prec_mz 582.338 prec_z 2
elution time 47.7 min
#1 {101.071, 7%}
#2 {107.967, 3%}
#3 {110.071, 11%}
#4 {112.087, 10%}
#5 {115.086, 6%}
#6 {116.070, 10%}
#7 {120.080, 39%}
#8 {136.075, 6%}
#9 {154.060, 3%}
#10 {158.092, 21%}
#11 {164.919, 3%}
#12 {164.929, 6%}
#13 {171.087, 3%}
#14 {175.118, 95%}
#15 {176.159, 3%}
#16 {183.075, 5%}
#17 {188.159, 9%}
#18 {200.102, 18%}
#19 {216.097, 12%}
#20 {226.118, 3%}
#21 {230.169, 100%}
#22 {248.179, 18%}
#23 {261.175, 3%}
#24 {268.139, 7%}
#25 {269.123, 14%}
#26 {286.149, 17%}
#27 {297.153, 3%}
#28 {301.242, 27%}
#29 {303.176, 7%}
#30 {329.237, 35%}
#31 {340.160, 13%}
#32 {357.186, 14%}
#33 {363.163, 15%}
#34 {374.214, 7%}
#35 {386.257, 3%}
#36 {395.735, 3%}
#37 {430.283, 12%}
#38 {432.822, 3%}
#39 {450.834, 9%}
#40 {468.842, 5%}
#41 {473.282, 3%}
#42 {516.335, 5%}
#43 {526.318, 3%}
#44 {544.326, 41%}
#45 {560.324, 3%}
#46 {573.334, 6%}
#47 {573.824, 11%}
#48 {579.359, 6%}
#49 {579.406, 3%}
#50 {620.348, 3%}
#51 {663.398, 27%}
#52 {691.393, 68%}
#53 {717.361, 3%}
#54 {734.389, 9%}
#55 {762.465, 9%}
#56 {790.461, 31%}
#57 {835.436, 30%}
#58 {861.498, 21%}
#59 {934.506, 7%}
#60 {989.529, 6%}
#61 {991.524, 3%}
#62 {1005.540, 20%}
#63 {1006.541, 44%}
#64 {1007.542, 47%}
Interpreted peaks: {"175.118": "y1 +R", "303.176": "y2 +Q", "374.214": "y3 +A", "473.282": "y4 +V", "620.348": "y5 +F", "734.389": "y6 +N", "835.436": "y7 +T", "329.237": "b1 +[+229.1629]-V", "430.283": "b2 +T", "544.326": "b3 +N", "691.393": "b4 +F", "790.461": "b5 +V", "861.498": "b6 +A", "158.092": "y1-NH3", "286.149": "y2-NH3", "357.186": "y3-NH3", "717.361": "y6-NH3", "526.318": "b3-H2O", "301.242": "a1", "516.335": "a3", "663.398": "a4", "762.465": "a5", "573.334": "precursor-H2O²⁺", "573.824": "precursor-NH3²⁺", "200.102": "int. AQ", "216.097": "int. TN", "363.163": "int. TNF", "101.071": "Imm-Q", "112.087": "Imm-R-NH3", "120.080": "Imm-F", "230.169": "intact tag"}
Interpretation: [+229.1629]-VTNFVAQR, 0.99
Chemical formula: C49[13C]4H87N14[15N]O14
Explained intensity: 71%
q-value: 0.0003
Protein's organism: Mus musculus
Measured neutral mass: 1162.661 Da

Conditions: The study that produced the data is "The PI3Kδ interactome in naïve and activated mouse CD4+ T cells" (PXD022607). Sample origin: Mus musculus. Recorded for this sample: material: CD4+ T cell blasts; extract: streptavidin affinity purification; mixed: p110δ-AviTag vs control pull-down, unstimulated vs TCR-stimulated. Protease: trypsin. The peptide ions were fragmented by HCD; the mass spectrometer was Q Exactive Plus.